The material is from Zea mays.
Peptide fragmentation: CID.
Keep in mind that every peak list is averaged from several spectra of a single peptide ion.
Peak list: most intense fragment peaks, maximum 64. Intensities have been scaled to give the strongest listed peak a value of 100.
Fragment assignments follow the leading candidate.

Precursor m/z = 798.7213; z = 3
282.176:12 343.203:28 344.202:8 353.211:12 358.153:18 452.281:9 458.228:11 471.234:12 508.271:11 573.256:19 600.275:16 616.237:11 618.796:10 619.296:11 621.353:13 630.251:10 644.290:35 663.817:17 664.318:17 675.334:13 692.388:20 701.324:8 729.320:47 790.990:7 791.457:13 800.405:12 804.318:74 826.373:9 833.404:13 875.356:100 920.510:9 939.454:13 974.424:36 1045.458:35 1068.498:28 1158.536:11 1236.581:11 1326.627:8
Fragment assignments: int PAL 282.176, y3 343.203, y3 M+1 344.202, int PALA 353.211, b3 358.153, int PALAV 452.281, y4 458.228, b4 471.234, int PLEPA 508.271, y5 573.256, b5 600.275, int PLEPAL 621.353, y6 644.290, y13++ 663.817, y13++ M+1 664.318, a6 701.324, b6 729.320, y7 804.318, b7 826.373, y16++ 833.404, y8 875.356, b8 939.454, y9 974.424, y10 1045.458, b9 1068.498, y11 1158.536, b11 1236.581, y13 1326.627
What it could be:
1) VEEIEEPLEPALAVAC(cam)ADDPAR, 0.99
PTMs: carbamidomethylation on C16 | Chemical formula: C102H164N26O38S | Theoretical neutral mass: 2393.1421 Da | Share of listed intensity explained: 84% | Bond coverage: 16 of 21 | Order not fixed by the main ion series: V1-E3, P10-A11, P20-R22